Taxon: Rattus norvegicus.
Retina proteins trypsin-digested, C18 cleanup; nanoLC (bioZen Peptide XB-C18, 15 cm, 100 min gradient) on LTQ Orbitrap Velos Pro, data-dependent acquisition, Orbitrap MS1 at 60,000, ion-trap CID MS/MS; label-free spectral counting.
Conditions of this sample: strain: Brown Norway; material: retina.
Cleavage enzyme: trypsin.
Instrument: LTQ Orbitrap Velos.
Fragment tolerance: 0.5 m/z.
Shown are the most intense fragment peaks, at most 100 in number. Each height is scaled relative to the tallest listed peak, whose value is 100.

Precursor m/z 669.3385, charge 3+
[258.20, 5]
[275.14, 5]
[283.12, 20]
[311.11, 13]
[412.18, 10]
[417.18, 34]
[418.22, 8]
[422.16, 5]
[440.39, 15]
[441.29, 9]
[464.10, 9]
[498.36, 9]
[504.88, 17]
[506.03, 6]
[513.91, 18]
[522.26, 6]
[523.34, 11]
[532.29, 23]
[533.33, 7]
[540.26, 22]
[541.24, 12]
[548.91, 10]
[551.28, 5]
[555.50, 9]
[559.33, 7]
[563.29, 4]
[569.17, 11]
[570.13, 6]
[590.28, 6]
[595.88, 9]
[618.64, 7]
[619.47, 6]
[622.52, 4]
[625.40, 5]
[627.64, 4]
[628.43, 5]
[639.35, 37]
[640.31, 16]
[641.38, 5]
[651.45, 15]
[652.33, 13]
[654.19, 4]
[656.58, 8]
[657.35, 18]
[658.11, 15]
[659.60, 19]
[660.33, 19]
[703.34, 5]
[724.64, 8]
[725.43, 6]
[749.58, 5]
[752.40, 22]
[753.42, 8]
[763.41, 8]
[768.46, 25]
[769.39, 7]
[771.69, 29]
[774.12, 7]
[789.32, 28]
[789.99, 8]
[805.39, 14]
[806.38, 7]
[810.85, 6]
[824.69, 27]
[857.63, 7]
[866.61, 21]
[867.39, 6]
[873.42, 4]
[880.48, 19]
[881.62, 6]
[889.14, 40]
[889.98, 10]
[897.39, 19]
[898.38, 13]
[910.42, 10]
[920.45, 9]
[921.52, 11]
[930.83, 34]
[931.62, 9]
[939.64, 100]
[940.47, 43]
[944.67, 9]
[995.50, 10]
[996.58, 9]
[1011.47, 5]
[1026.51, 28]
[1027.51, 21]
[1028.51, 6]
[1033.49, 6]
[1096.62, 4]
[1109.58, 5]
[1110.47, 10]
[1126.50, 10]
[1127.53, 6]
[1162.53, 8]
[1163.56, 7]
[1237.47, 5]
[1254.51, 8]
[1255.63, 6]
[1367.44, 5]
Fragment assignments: 275.14 [y(2)] | 412.18 [y(3)] | 540.26 [y(4)] | 639.35 [y(5)] | 752.40 [y(6)] | 880.48 [y(8)] | 995.50 [y(9)] | 498.36 [y(9)++] | 1096.62 [y(10)] | 548.91 [y(10)++] | 724.64 [y(13)++] | 774.12 [y(14)++] | 824.69 [y(15)++] | 889.14 [y(16)++] | 939.64 [y(17)++] | 559.33 [b(5)] | 763.41 [b(7)] | 910.42 [b(8)] | 1011.47 [b(9)] | 1126.50 [b(10)] | 1254.51 [b(12)] | 866.61 [b(16)++] | 930.83 [b(17)++] | 258.20 [y(2)-NH3] | 522.26 [y(4)-H2O] | 523.34 [y(4)-NH3] | 805.39 [y(7)-H2O] | 921.52 [b(17)-H2O++] | 640.31 [y(5) iso1] | 753.42 [y(6) iso1] | 806.38 [y(7)-H2O iso1] | 881.62 [y(8) iso1] | 1127.53 [b(10) iso1] | 1255.63 [b(12) iso1]
Possible identities:
1. KTETVCTFTDGALVQHQK: confident, 99%
PTMs: none
Mass error: -0.1 ppm
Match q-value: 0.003
Protein match: Fatty acid-binding protein 5 (Fabp5, P55053)
Position in protein: 82-99